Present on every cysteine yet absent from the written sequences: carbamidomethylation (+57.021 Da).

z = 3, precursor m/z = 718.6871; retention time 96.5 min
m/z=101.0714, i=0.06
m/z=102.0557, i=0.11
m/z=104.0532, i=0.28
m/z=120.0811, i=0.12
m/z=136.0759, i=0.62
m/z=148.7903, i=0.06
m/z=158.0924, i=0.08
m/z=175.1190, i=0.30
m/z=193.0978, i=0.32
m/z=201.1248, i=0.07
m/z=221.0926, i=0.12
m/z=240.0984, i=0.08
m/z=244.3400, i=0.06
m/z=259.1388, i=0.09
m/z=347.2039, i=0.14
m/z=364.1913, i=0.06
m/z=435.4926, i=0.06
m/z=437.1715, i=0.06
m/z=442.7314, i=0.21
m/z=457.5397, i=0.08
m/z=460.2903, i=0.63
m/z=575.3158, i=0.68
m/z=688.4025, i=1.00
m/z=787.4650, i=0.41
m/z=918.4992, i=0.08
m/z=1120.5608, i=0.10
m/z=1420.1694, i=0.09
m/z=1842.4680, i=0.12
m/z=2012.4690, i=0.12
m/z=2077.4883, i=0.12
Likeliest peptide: GYTDVQQELSDMVLDLATR
Assignment confidence: near certain
Mods: none
Molecular formula: C91H148N24O34S
Calculated mass: 2153.0310 Da
Error: +3.9 ppm
Share of listed intensity explained: 81%
Bonds covered: 10 of 18
Protein match: Elongation factor Ts (tsf, A0AA87TEG1)
Measured neutral mass: 2153.039 Da
Stretches of unproven order: G1-Y2, T3-D4, V5-L9, S10-D11, A17-T18
Annotation:
  101.0714 imm. Q
  102.0557 imm. E
  104.0532 imm. M
  136.0759 imm. Y
  158.0924 y1-NH3+
  175.1190 y1+
  193.0978 a2+
  201.1248 internal LS
  221.0926 b2+
  259.1388 y2-NH3+
  347.2039 y3+
  437.1715 b4+
  460.2903 y4+
  575.3158 y5+
  688.4025 y6+
  787.4650 y7+
  918.4992 y8+
  1120.5608 y10+

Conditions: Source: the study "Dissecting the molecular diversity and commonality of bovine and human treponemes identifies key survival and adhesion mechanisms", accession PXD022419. Sample details: organism: Treponema sp. T19; material: cell pellet. Peptides were generated by digestion with trypsin. Instrument of acquisition: Q Exactive.